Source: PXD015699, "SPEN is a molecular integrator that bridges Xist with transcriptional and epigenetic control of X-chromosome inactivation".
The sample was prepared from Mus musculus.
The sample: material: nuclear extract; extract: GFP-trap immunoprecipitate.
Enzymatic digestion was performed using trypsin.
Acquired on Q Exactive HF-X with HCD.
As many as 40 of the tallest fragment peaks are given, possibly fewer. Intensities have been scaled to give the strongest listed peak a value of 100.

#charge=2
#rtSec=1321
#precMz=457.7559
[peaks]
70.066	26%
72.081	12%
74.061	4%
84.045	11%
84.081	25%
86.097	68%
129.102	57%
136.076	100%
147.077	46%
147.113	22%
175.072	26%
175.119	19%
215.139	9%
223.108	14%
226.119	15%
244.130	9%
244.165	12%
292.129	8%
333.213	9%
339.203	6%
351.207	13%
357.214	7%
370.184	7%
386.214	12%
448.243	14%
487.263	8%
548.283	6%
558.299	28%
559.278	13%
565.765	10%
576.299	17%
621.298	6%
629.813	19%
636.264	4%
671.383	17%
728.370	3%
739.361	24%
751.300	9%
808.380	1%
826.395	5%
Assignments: 175.119 -> y1 | 386.214 -> y4 | 487.263 -> y5 | 558.299 -> y6 | 671.383 -> y7 | 244.130 -> b2 | 357.214 -> b3 | 226.119 -> b2-H2O | 339.203 -> b3-H2O | 70.066 -> P immonium | 74.061 -> T immonium | 84.081 -> K-NH3 immonium | 86.097 -> L/I immonium
ID: DKLATPGGR
Reliability: 0.99
Modifications: none
Precursor mass error: -1.0 ppm
Explained intensity: 34%
Backbone bonds with an ion: 5 of 8
From protein: Anillin (Anln, Q8K298)
Protein positions: 355-363
Taxon: Mus musculus